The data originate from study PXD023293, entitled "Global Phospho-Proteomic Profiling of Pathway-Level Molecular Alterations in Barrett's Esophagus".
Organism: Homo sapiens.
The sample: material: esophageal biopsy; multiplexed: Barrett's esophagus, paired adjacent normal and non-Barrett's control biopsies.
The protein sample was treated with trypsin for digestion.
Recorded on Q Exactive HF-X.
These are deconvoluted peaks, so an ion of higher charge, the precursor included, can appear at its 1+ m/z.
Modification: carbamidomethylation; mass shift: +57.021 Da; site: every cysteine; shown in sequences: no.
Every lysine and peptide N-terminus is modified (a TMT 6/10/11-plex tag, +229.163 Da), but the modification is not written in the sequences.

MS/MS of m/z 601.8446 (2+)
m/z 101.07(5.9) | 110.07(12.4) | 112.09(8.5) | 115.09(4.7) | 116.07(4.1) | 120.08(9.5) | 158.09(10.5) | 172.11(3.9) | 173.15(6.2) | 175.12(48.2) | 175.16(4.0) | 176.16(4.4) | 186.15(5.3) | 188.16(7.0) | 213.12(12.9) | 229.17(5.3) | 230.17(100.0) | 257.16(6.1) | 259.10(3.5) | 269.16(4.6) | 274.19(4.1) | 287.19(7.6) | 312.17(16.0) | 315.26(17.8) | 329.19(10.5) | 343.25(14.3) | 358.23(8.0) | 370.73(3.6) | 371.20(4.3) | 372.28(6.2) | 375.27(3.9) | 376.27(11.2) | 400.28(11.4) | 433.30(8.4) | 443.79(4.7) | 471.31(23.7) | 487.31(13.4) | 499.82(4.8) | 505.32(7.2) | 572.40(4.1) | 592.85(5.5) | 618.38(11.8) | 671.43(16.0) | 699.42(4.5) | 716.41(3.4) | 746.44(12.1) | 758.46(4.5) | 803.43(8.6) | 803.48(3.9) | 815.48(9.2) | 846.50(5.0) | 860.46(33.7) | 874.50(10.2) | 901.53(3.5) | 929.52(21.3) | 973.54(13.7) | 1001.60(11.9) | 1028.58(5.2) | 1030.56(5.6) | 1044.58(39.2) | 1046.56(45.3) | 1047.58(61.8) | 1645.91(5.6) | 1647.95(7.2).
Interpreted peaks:
  175.12 y1 +R
  329.19 y3 +PG
  287.19 b1 +G
  400.28 b2 +L
  471.31 b3 +A
  618.38 b4 +F
  746.44 b5 +Q
  874.50 b6 +Q
  1028.58 b8 +PG
  158.09 y1-NH3
  312.17 y3-NH3
  372.28 a2
  846.50 a6
  101.07 Q immonium
  112.09 R-NH3 immonium
  120.08 F immonium
  230.17 tag ion
Putative peptide: GLAFQQPGR, almost certain, 99%
PTMs: only the fixed ones
Calculated mass: 1201.6770 Da
Mass error: -2.0 ppm
Protein match: Cyclin-dependent kinase 18 (CDK18, Q07002)
Measured neutral mass: 1201.675 Da